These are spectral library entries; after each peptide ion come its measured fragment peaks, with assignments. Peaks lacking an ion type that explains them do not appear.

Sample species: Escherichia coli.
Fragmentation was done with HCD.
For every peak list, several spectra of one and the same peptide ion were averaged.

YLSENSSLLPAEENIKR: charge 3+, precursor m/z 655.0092
136.08[65.7](immonium Y) 141.10[3.7](int PA-CO) 169.10[4.1](int PA) 175.12[13.5](y1) 189.09[3.1](int SE-CO) 202.08[4.5](int NS) 217.08[6.0](int SE) 249.16[46.8](a2)
270.15[4.1](int SSL-H2O) 277.16[10.8](b2) 288.16[2.5](int SSL) 346.18[2.4](b3-H2O) 478.76[24.5](y8++) 530.34[4.7](y4) 535.30[3.7](y9++) 659.38[6.7](y5)
788.43[8.7](y6) 843.94[2.8](y15++) 859.47[10.8](y7) 939.49[3.9](y8-NH3) 956.52[100.0](y8) 1069.60[16.8](y9) 1182.69[5.0](y10) 1269.72[4.1](y11)
Assignment confidence: firm

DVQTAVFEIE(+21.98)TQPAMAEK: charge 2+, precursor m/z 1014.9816
101.07[56.4](immonium Q) 120.08[21.2](immonium F) 129.10[35.3](y1-H2O) 130.09[25.9](y1-NH3) 147.11[46.4](y1) 169.10[24.7](int PA) 173.09[12.9](int TA) 187.11[100.0](a2)
215.10[44.6](b2) 258.14[28.9](y2-H2O) 276.16[17.1](y2) 343.16[40.4](b3) 347.19[22.5](y3) 426.20[44.4](b4-H2O) 444.21[24.6](b4) 478.23[16.1](y4)
497.24[35.1](b5-H2O) 646.32[17.9](y6) 1026.46[15.7](y9) 1139.54[22.0](y10) 1268.58[28.8](y11) 1355.64[23.9](a12) 1383.64[19.0](b12) 1415.65[58.7](y12)
1514.71[35.2](y13) 1585.75[30.2](y14) 1686.80[24.3](y15)
Assignment confidence: firm